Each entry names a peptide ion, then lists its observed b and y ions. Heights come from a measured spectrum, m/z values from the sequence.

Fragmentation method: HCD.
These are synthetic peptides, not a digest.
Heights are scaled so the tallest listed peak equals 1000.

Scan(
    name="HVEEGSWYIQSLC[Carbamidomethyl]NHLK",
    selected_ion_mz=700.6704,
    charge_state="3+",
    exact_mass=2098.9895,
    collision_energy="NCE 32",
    mz=np.array([1112.588, 1101.500, 999.504, 988.416, 871.445, 825.353, 784.413, 671.329, 639.273, 556.798, 552.241, 511.299, 495.220, 494.712, 436.226, 397.256, 366.177, 260.197, 237.135, 147.113]),
    intensity=np.array([262, 211, 543, 839, 921, 1000, 309, 385, 468, 82, 188, 115, 142, 80, 65, 122, 93, 182, 356, 388]),
    ion=["y9", "b9", "y8", "b8", "y7", "b7", "y6", "y5", "b6", "y9^2+", "b5", "y4", "b4", "b8^2+", "y7^2+", "y3", "b3", "y2", "b2", "y1"]
)

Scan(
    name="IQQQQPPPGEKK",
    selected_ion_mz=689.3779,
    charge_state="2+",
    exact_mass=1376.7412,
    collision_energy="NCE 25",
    mz=np.array([1136.606, 1103.548, 1008.547, 880.489, 820.431, 752.430, 723.378, 655.377, 632.836, 626.326, 568.807, 558.325, 498.267, 370.208, 275.208, 242.150, 147.113]),
    intensity=np.array([163, 60, 81, 86, 21, 1000, 21, 91, 122, 376, 208, 67, 125, 121, 90, 175, 18]),
    ion=["y10", "b10", "y9", "y8", "b7", "y7", "b6", "y6", "y11^2+", "b5", "y10^2+", "y5", "b4", "b3", "y2", "b2", "y1"]
)

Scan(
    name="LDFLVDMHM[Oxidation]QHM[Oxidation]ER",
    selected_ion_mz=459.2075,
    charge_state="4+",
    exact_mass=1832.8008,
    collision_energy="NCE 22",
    mz=np.array([729.818, 673.276, 623.742, 574.246, 566.228, 535.904, 500.708, 486.881, 449.186, 432.179, 416.164, 377.821, 376.187, 229.118, 175.119]),
    intensity=np.array([499, 1000, 483, 515, 134, 930, 84, 262, 296, 19, 23, 130, 154, 293, 23]),
    ion=["y11^2+", "y10^2+", "y9^2+", "y13^3+", "y8^2+", "y12^3+", "y7^2+", "y11^3+", "y10^3+", "y6^2+", "y9^3+", "y8^3+", "b3", "b2", "y1"]
)